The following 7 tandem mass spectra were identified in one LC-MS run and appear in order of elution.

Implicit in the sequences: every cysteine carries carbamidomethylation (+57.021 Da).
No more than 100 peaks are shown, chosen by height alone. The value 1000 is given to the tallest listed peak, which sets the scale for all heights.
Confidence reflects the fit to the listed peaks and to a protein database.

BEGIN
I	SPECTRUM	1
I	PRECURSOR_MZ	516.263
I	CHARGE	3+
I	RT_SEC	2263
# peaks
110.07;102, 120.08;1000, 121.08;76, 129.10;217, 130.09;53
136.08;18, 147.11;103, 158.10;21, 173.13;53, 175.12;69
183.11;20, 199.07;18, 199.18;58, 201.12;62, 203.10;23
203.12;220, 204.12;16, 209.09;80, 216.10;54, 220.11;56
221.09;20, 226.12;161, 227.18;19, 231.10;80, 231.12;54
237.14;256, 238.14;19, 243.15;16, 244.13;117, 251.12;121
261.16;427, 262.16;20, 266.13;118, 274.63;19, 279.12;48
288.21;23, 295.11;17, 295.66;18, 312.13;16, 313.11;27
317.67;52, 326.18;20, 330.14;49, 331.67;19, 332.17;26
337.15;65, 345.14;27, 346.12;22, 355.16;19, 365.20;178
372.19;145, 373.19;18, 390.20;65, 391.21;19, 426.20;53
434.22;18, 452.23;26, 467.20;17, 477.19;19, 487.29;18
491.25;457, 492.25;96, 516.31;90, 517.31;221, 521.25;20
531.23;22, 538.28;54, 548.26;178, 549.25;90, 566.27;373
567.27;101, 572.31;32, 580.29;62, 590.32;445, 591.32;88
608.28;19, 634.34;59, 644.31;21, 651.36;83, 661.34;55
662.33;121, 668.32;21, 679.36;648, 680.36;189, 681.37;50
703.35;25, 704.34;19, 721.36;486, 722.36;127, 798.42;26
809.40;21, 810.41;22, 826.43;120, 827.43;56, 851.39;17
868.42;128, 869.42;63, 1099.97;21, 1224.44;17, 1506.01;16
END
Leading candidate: VHQSNIFMVTENK (confident)
Modified residues: none
Molecular formula: C67H107N19O21S
Explained intensity: 81%
Protein: Ciliated left-right organizer ZP-N domains-containing protein (CIROZ, Q8N9H9)
Location: 297-309
Order taken from the database: V1-H2
What each peak is: y1 +K = 147.11 | y2 +N = 261.16 | y3 +E = 390.20 | y4 +T = 491.25 | y5 +V = 590.32 | y5^2 = 295.66 | y6 +M = 721.36 | y7 +F = 868.42 | b2 +VH = 237.14 | b3 +Q = 365.20 | b4 +S = 452.23 | b5 +N = 566.27 | b6 +I = 679.36 | b7 +F = 826.43 | y1-H2O = 129.10 | y1-NH3 = 130.09 | y2-H2O = 243.15 | y2-NH3 = 244.13 | y3-H2O = 372.19 | y5-H2O = 572.31 | y6-H2O = 703.35 | y6-NH3 = 704.34 | y7-NH3^2 = 426.20 | b4-H2O = 434.22 | b5-H2O = 548.26 | b5-H2O^2 = 274.63 | b6-H2O = 661.34 | b6-NH3 = 662.33 | b6-NH3^2 = 331.67 | b7-NH3 = 809.40 | a5 = 538.28 | a6 = 651.36 | internal VT-CO = 173.13 | internal VT-H2O = 183.11 | internal VT = 201.12 | internal TE-CO = 203.10 | internal QS = 216.10 | internal TE = 231.10 | internal MV = 231.12 | internal FM-CO = 251.12 | internal HQ = 266.13 | internal FM = 279.12 | internal QSN-H2O = 312.13 | internal QSN = 330.14 | internal MVT = 332.17 | internal TEN = 345.14 | internal HQSN = 467.20 | imm(H) = 110.07 | imm(F) = 120.08 | imm(F) M+1 = 121.08 | b2 M+1 = 238.14 | y2 M+1 = 262.16 | y3-H2O M+1 = 373.19 | y4 M+1 = 492.25 | b5 M+1 = 567.27 | y5 M+1 = 591.32 | b6 M+1 = 680.36 | b6 M+2 = 681.37 | y6 M+1 = 722.36 | b7 M+1 = 827.43 | y7 M+1 = 869.42

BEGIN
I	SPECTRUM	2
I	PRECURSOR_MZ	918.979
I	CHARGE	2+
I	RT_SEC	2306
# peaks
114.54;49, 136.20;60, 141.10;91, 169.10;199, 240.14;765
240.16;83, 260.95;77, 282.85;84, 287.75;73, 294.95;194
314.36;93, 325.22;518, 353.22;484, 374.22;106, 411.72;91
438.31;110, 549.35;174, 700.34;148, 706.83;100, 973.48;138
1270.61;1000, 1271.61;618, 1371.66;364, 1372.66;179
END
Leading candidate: PAALLTPEASSVGGPDQAR (fairly confident)
Modified residues: none
Molecular formula: C78H129N23O28
Explained intensity: 83%
Protein: Ciliated left-right organizer ZP-N domains-containing protein (CIROZ, Q8N9H9)
Location: 714-732
Order taken from the database: P1-A2, P7-A9, S10-V12, G13-D16, Q17-R19
What each peak is: y3 +QAR = 374.22 | y7 = 700.34 | y10 +SSV = 973.48 | y13 +PEA = 1270.61 | y14 +T = 1371.66 | b2 +PA = 169.10 | b3 +A = 240.14 | b4 +L = 353.22 | b6-H2O = 549.35 | a2 = 141.10 | a4 = 325.22 | y13 M+1 = 1271.61 | y14 M+1 = 1372.66

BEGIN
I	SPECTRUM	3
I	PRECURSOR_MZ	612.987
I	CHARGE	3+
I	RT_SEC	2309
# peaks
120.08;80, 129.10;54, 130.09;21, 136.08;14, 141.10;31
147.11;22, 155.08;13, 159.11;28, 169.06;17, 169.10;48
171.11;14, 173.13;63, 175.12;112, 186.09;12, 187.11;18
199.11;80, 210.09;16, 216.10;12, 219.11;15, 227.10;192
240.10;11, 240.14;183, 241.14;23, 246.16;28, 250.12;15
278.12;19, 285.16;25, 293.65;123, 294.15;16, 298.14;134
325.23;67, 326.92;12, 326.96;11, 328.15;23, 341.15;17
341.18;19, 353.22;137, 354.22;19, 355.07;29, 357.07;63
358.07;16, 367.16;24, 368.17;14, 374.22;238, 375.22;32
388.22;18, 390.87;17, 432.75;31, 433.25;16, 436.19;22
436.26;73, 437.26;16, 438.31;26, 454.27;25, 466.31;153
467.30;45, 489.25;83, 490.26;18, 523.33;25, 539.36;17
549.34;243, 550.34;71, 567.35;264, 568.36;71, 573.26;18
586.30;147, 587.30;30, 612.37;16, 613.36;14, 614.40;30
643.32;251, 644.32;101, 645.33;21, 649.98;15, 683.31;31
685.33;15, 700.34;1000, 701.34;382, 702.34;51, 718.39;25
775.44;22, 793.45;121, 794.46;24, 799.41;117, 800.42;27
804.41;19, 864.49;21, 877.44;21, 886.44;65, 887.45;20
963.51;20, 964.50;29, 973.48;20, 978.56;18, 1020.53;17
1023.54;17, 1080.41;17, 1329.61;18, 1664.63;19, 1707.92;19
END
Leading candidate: PAALLTPEASSVGGPDQAR (confident)
Modified residues: none
Molecular formula: C78H129N23O28
Explained intensity: 81%
Protein: Ciliated left-right organizer ZP-N domains-containing protein (CIROZ, Q8N9H9)
Location: 714-732
Order taken from the database: P1-A2, P7-E8
What each peak is: y1 +R = 175.12 | y2 +A = 246.16 | y3 +Q = 374.22 | y4 +D = 489.25 | y5 +P = 586.30 | y5^2 = 293.65 | y6 +G = 643.32 | y7 +G = 700.34 | y8 +V = 799.41 | y9 +S = 886.44 | y10 +S = 973.48 | b2 +PA = 169.10 | b3 +A = 240.14 | b4 +L = 353.22 | b5 +L = 466.31 | b6 +T = 567.35 | b8 +PE = 793.45 | b9 +A = 864.49 | y7-NH3 = 683.31 | b6-H2O = 549.34 | b8-H2O = 775.44 | a2 = 141.10 | a4 = 325.23 | a5 = 438.31 | a6 = 539.36 | internal GP = 155.08 | internal SV-CO = 159.11 | internal TP-CO = 171.11 | internal SV = 187.11 | internal TP = 199.11 | internal PE = 227.10 | internal PEA = 298.14 | internal TPE = 328.15 | internal PDQ = 341.15 | b3 M+1 = 241.14 | y5^2 M+1 = 294.15 | b4 M+1 = 354.22 | y3 M+1 = 375.22 | b5 M+1 = 467.30 | b6-H2O M+1 = 550.34 | b6 M+1 = 568.36 | y5 M+1 = 587.30 | y6 M+1 = 644.32 | y6 M+2 = 645.33 | y7 M+1 = 701.34 | y7 M+2 = 702.34 | b8 M+1 = 794.46 | y8 M+1 = 800.42 | y9 M+1 = 887.45

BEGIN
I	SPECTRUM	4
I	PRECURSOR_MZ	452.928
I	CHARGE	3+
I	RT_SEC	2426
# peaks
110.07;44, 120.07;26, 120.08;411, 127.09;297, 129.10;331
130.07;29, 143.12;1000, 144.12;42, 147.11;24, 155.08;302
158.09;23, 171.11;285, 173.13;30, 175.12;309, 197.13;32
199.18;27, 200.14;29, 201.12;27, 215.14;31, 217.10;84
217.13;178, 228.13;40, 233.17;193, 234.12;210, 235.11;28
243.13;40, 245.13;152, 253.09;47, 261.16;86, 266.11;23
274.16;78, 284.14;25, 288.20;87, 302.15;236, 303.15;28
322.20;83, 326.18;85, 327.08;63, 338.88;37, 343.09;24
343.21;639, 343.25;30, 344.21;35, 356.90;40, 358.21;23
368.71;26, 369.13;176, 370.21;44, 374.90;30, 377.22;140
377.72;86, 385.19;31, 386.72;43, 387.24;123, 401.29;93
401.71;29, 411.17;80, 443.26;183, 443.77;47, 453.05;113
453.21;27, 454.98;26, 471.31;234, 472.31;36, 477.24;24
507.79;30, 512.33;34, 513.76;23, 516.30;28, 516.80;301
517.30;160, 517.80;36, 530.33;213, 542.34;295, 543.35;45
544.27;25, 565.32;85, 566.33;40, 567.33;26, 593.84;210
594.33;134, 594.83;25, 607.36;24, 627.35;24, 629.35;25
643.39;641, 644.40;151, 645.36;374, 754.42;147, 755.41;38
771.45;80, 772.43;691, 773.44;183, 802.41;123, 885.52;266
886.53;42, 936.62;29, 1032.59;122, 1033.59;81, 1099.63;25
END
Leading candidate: GLGPFLQ(deam)TAKPAR (confident)
Modified residues: deamidation on Q7
Molecular formula: C62H101N17O17
Explained intensity: 72%
Protein: Ciliated left-right organizer ZP-N domains-containing protein (CIROZ, Q8N9H9)
Location: 432-444
Order taken from the database: G1-L2, P11-A12
What each peak is: y1 +R = 175.12 | y3 +PA = 343.21 | y4 +K = 471.31 | y5 +A = 542.34 | y6 +T = 643.39 | y6^2 = 322.20 | y7 +Q(deam) = 772.43 | y7^2 = 386.72 | y8 +L = 885.52 | y8^2 = 443.26 | y9 +F = 1032.59 | y9^2 = 516.80 | y10^2 +P = 565.32 | y10^3 = 377.22 | y11^2 +G = 593.84 | b2 +GL = 171.11 | b3 +G = 228.13 | y1-NH3 = 158.09 | y3-NH3 = 326.18 | y7-H2O = 754.42 | y7-NH3 = 755.41 | a2 = 143.12 | a3 = 200.14 | internal GP-CO = 127.09 | internal GP = 155.08 | internal LQ(deam)-CO = 215.14 | internal PF-CO = 217.13 | internal FL-CO = 233.17 | internal LQ(deam) = 243.13 | internal PF = 245.13 | internal FL = 261.16 | internal GPF = 302.15 | internal PFL = 358.21 | imm(F) = 120.08 | a2 M+1 = 144.12 | internal GPF M+1 = 303.15 | y3 M+1 = 344.21 | y8^2 M+1 = 443.77 | y4 M+1 = 472.31 | y9^2 M+1 = 517.30 | y9^2 M+2 = 517.80 | y5 M+1 = 543.35 | y11^2 M+1 = 594.33 | y11^2 M+2 = 594.83 | y6 M+1 = 644.40 | y7 M+1 = 773.44 | y8 M+1 = 886.53 | y9 M+1 = 1033.59

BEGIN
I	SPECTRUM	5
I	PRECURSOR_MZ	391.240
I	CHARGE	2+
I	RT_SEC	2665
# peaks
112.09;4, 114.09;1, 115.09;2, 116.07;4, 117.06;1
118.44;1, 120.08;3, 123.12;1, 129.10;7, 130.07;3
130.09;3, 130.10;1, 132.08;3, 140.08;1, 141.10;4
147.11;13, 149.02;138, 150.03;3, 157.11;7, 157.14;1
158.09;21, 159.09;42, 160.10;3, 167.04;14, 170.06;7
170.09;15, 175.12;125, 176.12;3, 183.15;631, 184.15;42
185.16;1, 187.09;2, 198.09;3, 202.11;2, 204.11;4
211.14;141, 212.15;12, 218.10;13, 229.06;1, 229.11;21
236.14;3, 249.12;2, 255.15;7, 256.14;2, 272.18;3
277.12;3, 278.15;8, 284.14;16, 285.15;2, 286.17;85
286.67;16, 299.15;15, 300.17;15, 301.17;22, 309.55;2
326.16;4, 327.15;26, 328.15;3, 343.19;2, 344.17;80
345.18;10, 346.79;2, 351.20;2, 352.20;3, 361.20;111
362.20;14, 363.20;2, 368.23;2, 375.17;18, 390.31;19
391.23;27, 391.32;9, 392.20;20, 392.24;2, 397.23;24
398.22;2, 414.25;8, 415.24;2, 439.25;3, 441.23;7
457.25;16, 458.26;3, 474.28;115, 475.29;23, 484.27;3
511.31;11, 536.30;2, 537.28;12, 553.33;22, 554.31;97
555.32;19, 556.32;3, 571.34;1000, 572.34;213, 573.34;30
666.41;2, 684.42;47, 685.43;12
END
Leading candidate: PLPLWR (confident)
Modified residues: none
Molecular formula: C39H60N10O7
Explained intensity: 85%
Protein: Ciliated left-right organizer ZP-N domains-containing protein (CIROZ, Q8N9H9)
Location: 176-181
Order taken from the database: none
What each peak is: y1 +R = 175.12 | y2 +W = 361.20 | y3 +L = 474.28 | y4 +P = 571.34 | y4^2 = 286.17 | y5 +L = 684.42 | b2 +PL = 211.14 | y1-H2O = 157.11 | y1-NH3 = 158.09 | y2-NH3 = 344.17 | y3-NH3 = 457.25 | y4-H2O = 553.33 | y4-NH3 = 554.31 | a2 = 183.15 | internal LW-CO = 272.18 | internal LW = 300.17 | internal PLW = 397.23 | imm(R-NH3) = 112.09 | imm(W) = 159.09 | imm(W) M+1 = 160.10 | y1 M+1 = 176.12 | a2 M+1 = 184.15 | a2 M+2 = 185.16 | b2 M+1 = 212.15 | y4^2 M+1 = 286.67 | y2-NH3 M+1 = 345.18 | y2 M+1 = 362.20 | y2 M+2 = 363.20 | y3-NH3 M+1 = 458.26 | y3 M+1 = 475.29 | y4-NH3 M+1 = 555.32 | y4-NH3 M+2 = 556.32 | y4 M+1 = 572.34 | y4 M+2 = 573.34 | y5 M+1 = 685.43

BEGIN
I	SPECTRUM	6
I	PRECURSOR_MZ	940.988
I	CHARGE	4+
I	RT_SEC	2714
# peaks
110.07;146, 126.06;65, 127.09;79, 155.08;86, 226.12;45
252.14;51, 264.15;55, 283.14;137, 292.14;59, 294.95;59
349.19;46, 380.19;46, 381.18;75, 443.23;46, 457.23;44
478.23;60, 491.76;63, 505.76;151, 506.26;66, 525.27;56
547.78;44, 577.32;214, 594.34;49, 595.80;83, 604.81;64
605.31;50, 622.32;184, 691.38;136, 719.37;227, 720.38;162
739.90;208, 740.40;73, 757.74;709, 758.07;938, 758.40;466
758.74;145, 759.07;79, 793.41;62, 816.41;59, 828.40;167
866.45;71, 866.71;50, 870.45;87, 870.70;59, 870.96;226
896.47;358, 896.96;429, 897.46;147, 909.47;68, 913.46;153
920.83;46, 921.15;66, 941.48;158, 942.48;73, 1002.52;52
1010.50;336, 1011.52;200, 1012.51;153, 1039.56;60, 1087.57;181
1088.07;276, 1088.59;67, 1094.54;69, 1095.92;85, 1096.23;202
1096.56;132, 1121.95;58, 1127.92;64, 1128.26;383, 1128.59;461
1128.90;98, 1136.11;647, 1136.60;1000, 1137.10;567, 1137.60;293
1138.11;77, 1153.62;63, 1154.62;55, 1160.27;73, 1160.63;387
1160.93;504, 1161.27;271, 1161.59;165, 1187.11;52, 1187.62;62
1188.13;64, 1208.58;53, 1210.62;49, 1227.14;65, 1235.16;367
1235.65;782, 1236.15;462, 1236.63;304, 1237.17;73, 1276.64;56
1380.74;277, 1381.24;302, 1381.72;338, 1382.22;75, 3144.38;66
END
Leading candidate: GPQPPPGEAGIPGHPTPPATLPSEPVEGVQASPWRPR (fairly confident)
Modified residues: none
Molecular formula: C169H258N48O50
Explained intensity: 47%
Protein: Ciliated left-right organizer ZP-N domains-containing protein (CIROZ, Q8N9H9)
Location: 462-498
Order taken from the database: G1-P2, P5-I11, P12-H14, P15-T16, P18-L21, P22-E24, V26-E27, G28-R37
What each peak is: y10 = 1153.62 | y10^2 = 577.32 | y12 +VE = 1381.72 | y12^2 = 691.38 | y13^2 +P = 739.90 | y16^2 +PSE = 896.47 | y20^2 = 1087.57 | y21^2 +P = 1136.11 | y21^3 = 757.74 | y23^2 +PT = 1235.16 | y26^3 +PGH = 920.83 | y33^3 = 1127.92 | y34^3 +P = 1160.27 | y34^4 = 870.45 | b2 +GP = 155.08 | b3 +Q = 283.14 | b4 +P = 380.19 | y10-NH3 = 1136.60 | a2 = 127.09 | internal PPG = 252.14 | internal PGH = 292.14 | internal PPPG = 349.19 | internal PPGE = 381.18 | internal PPPGE = 478.23 | internal PGEAGI = 525.27 | imm(H) = 110.07 | y13^2 M+1 = 740.40 | y21^3 M+1 = 758.07 | y21^3 M+2 = 758.40 | y21^3 M+3 = 758.74 | y34^4 M+1 = 870.70 | y34^4 M+2 = 870.96 | y16^2 M+1 = 896.96 | y16^2 M+2 = 897.46 | y20^2 M+1 = 1088.07 | y10-NH3 M+1 = 1137.60 | y10 M+1 = 1154.62

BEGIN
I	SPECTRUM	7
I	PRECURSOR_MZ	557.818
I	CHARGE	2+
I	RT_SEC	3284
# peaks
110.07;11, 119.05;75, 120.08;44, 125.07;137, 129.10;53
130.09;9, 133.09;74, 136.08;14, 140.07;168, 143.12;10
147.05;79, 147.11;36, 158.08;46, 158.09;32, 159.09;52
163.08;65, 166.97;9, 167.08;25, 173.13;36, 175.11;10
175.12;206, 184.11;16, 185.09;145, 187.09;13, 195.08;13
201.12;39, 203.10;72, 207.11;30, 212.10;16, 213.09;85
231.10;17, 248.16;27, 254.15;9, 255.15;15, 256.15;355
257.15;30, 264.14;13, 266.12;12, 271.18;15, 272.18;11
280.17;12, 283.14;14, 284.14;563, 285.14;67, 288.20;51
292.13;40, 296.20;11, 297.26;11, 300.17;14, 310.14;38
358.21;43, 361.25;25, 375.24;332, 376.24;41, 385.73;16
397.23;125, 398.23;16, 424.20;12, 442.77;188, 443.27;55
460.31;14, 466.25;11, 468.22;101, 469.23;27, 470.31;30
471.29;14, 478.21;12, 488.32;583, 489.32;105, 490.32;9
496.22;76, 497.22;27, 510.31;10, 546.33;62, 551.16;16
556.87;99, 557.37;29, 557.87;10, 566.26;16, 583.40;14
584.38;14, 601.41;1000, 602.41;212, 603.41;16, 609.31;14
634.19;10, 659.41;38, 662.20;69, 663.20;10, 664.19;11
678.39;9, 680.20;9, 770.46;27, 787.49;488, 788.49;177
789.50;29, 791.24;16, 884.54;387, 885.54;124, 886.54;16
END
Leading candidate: Q(deam)TPWLLSLR (confident)
Modified residues: deamidation on Q1
Molecular formula: C52H83N13O14
Explained intensity: 76%
Protein: Ciliated left-right organizer ZP-N domains-containing protein (CIROZ, Q8N9H9)
Location: 185-193
Order taken from the database: Q1-T2
What each peak is: y1 +R = 175.12 | y2 +L = 288.20 | y3 +S = 375.24 | y4 +L = 488.32 | y5 +L = 601.41 | y6 +W = 787.49 | y7 +P = 884.54 | y7^2 = 442.77 | b2 +Q(deam)T = 231.10 | y1-NH3 = 158.09 | y2-NH3 = 271.18 | y3-NH3 = 358.21 | y4-H2O = 470.31 | y4-NH3 = 471.29 | y5-H2O = 583.40 | y5-NH3 = 584.38 | y6-NH3 = 770.46 | y6-NH3^2 = 385.73 | b2-H2O = 213.09 | b3-H2O = 310.14 | b4-H2O = 496.22 | b5-H2O = 609.31 | a2 = 203.10 | internal LS-CO = 173.13 | internal LS = 201.12 | internal PW-CO = 256.15 | internal WL-CO = 272.18 | internal PW = 284.14 | internal WL = 300.17 | internal PWL = 397.23 | internal PWLL = 510.31 | imm(W) = 159.09 | internal PW-CO M+1 = 257.15 | internal PW M+1 = 285.14 | y3 M+1 = 376.24 | internal PWL M+1 = 398.23 | y7^2 M+1 = 443.27 | y4 M+1 = 489.32 | b4-H2O M+1 = 497.22 | y5 M+1 = 602.41 | y5 M+2 = 603.41 | y6 M+1 = 788.49 | y6 M+2 = 789.50 | y7 M+1 = 885.54 | y7 M+2 = 886.54

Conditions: The specimen is from Homo sapiens. Enzyme: trypsin. The data were collected using HCD fragmentation.